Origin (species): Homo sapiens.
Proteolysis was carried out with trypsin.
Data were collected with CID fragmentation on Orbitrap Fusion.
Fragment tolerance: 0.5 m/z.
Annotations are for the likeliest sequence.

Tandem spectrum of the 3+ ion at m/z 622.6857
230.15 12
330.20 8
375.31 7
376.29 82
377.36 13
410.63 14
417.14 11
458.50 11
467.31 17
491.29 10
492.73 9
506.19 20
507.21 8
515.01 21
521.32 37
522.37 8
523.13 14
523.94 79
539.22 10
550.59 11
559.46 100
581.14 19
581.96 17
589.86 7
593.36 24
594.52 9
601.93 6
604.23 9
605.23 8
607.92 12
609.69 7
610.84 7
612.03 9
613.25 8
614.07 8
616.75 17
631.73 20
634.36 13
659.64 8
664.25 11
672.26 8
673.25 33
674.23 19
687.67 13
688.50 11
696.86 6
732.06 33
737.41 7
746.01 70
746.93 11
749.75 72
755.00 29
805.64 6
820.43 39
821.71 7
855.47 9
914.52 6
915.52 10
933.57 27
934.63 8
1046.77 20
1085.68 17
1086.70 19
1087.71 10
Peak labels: nothing assigned
Putative peptide: unknown
Measured neutral mass: 1865.035 Da